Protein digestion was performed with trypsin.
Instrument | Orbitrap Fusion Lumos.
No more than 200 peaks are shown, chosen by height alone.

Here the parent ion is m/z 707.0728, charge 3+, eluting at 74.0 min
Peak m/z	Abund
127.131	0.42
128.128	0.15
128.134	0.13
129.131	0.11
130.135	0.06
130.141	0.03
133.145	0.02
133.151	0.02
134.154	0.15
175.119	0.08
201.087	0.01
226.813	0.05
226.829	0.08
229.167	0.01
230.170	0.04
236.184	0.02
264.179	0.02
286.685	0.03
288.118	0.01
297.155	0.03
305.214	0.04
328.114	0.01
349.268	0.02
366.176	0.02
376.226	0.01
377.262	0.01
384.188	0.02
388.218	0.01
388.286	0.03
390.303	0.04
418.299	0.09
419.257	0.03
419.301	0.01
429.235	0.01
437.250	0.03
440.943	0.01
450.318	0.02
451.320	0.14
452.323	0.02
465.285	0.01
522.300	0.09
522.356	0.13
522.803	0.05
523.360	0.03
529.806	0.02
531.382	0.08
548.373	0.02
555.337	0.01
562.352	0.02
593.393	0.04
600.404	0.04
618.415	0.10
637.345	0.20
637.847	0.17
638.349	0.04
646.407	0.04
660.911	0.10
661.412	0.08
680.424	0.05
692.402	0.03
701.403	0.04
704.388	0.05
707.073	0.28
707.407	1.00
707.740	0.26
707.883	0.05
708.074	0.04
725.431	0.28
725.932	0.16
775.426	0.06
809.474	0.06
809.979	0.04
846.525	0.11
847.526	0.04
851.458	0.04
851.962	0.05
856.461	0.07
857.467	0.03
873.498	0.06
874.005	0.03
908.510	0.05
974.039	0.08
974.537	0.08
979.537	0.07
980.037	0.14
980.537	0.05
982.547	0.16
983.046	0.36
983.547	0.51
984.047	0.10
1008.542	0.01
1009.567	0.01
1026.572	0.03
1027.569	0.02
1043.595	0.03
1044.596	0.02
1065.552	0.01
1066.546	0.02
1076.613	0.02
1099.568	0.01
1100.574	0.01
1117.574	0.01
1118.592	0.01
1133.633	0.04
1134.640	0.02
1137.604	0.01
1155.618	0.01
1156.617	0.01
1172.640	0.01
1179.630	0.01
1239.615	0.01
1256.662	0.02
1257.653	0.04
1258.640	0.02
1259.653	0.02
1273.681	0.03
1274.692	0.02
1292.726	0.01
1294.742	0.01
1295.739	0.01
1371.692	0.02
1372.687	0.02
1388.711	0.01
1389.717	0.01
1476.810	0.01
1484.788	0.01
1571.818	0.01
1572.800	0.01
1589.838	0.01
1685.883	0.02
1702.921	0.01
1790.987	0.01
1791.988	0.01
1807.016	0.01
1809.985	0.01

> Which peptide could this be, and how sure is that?
[+304.2071]-ILSIDTEGLTAEQIRR
Certainty: 0.99

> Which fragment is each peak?
127.13 tag reporter, 128.13 tag reporter, 128.13 tag reporter, 129.13 tag reporter, 130.14 tag reporter, 130.14 tag reporter, 133.15 tag reporter, 133.15 tag reporter, 134.15 tag reporter, 175.12 y1, 286.69 y4^2+, 288.12 TEG internal, 305.21 cleaved tag, 390.30 a1, 418.30 b1, 419.30 b1 isotope, 429.24 LSID internal, 437.25 y7^2+, 522.30 y9^2+, 522.80 y9^2+ isotope, 531.38 b2, 555.34 y4-NH3, 600.40 b3-H2O, 618.42 b3, 637.35 y11^2+, 637.85 y11^2+ isotope, 638.35 y11^2+ 2nd isotope, 701.40 y5, 707.07 prec^3+, 846.53 b5, 847.53 b5 isotope, 851.46 y15^2+, 851.96 y15^2+ isotope, 856.46 y7-NH3, 857.47 y7-NH3 isotope, 873.50 y7, 1026.57 y9-NH3, 1027.57 y9-NH3 isotope, 1043.60 y9, 1044.60 y9 isotope, 1076.61 b7, 1133.63 b8, 1134.64 b8 isotope, 1155.62 y10-NH3, 1156.62 y10-NH3 isotope, 1172.64 y10, 1256.66 y11-NH3, 1273.68 y11, 1274.69 y11 isotope, 1371.69 y12-NH3, 1372.69 y12-NH3 isotope, 1388.71 y12, 1389.72 y12 isotope
Probably mixed in: [+304.2071]-LLDPTVIGEEHYK[+304.2071] (3+, m/z 708.07): 451.32 y1, 646.41 b3, 1066.55 y6, 1179.63 y7, 1476.81 y10